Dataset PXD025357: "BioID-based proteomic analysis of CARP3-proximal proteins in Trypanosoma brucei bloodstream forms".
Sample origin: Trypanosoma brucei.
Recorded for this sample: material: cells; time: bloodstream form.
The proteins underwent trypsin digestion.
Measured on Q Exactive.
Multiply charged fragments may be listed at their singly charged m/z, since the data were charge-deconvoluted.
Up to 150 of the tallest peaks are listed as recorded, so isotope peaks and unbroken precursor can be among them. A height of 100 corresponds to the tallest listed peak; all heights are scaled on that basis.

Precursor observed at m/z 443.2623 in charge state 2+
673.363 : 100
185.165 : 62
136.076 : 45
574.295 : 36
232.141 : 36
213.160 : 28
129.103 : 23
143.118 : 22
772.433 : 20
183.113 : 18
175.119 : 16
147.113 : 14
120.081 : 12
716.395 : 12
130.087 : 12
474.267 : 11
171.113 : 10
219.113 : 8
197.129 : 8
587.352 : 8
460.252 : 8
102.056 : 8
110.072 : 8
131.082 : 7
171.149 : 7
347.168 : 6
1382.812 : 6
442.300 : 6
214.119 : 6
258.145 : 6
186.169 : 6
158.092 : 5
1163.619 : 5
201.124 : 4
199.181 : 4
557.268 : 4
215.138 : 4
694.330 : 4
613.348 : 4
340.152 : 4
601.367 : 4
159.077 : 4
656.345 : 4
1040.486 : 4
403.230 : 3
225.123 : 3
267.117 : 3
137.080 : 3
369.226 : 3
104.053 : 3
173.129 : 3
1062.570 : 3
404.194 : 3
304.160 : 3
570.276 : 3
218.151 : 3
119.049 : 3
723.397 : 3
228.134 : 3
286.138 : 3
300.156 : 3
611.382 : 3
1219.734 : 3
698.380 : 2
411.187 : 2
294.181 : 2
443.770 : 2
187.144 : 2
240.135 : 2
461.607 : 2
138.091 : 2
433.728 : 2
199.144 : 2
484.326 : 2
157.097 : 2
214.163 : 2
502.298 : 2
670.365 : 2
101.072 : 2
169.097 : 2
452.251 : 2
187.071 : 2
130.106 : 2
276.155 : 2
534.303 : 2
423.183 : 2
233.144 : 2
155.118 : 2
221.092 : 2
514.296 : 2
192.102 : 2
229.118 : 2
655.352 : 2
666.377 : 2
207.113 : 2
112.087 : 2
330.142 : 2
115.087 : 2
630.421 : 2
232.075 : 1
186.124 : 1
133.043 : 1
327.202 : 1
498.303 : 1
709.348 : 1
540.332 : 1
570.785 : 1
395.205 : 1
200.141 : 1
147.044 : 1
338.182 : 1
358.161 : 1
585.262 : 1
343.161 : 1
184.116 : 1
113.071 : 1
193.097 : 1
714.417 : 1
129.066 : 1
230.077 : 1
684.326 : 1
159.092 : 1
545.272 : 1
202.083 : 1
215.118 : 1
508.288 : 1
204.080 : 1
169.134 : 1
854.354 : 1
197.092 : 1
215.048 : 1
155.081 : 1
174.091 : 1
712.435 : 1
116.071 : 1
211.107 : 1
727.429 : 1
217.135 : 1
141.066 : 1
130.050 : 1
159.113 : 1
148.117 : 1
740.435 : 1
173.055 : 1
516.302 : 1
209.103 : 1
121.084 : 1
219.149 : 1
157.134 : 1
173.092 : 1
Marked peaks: [(175.119, "y1"), (232.141, "y2"), (347.168, "y3"), (460.252, "y4"), (574.295, "y5"), (673.363, "y6"), (772.433, "y7"), (213.160, "b2"), (158.092, "y1-NH3"), (330.142, "y3-NH3"), (557.268, "y5-NH3"), (185.165, "a2"), (171.149, "internal VV-CO"), (173.055, "internal N[+0.9840]G"), (186.124, "internal VN-CO"), (199.144, "internal VV"), (200.141, "internal NL-CO"), (201.124, "internal LN[+0.9840]-CO"), (214.119, "internal VN"), (228.134, "internal NL"), (229.118, "internal LN[+0.9840]"), (286.138, "internal LN[+0.9840]G"), (327.202, "internal VNL"), (343.161, "internal NLN[+0.9840]"), (112.087, "immonium R-NH3"), (186.169, "a2 13C"), (214.163, "b2 13C"), (233.144, "y2 13C")]
Suggested sequence: IVVNLN[+0.9840]GR
Probability correct: 99%
Formula: C38H68N12O12 | Mass error: +2.3 ppm | Matched intensity: 45% | Backbone bonds with an ion: 7 of 7 | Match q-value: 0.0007 | Protein match: 40S ribosomal protein S15a, putative (Tb03.26J7.620, Q580K6) | Residues: 61-68 | Protein's organism: Trypanosoma brucei | Order not fixed by the main ion series: none